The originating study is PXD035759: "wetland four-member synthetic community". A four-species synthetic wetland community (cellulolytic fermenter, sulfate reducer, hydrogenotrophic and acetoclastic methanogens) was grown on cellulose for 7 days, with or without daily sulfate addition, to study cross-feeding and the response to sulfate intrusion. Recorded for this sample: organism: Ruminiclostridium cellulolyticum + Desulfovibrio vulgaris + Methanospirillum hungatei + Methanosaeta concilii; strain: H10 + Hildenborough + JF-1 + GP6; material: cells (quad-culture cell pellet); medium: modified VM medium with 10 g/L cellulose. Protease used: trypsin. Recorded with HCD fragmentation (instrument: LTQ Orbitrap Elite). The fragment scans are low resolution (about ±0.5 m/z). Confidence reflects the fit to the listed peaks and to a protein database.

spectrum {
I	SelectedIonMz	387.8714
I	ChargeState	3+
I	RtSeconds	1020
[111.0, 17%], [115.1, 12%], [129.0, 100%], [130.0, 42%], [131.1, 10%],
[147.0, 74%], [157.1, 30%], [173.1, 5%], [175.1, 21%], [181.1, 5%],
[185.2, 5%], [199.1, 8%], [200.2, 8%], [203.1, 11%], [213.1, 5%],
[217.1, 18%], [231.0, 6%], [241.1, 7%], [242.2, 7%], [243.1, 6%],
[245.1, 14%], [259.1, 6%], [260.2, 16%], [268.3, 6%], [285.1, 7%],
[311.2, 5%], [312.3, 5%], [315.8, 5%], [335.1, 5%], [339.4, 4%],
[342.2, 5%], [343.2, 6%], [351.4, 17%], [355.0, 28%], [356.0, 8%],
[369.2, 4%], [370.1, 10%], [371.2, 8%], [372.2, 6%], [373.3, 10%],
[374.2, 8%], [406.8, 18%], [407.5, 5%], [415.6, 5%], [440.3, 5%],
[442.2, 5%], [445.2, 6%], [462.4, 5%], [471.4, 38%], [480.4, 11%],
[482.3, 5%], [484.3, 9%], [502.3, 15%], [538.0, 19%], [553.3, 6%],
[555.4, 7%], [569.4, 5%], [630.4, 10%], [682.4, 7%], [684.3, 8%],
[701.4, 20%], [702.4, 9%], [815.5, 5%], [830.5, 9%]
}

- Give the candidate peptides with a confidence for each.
  1) SDEEAKELLK - 99%

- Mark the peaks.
  147.0 -> y1; 260.2 -> y2; 373.3 -> y3; 502.3 -> y4; 630.4 -> y5; 315.8 -> y5²⁺; 701.4 -> y6; 351.4 -> y6²⁺; 830.5 -> y7; 480.4 -> y8²⁺; 538.0 -> y9²⁺; 203.1 -> b2; 129.0 -> y1-H2O; 484.3 -> y4-H2O; 406.8 -> y7-H2O²⁺; 471.4 -> y8-H2O²⁺; 175.1 -> a2; 702.4 -> y6 isotope

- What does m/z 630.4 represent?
  The ion y5 accounts for m/z 630.4: the last 5 residues (KELLK), charge 1+.

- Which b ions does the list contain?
  b2.

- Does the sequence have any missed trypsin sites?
  missed=1; after K6.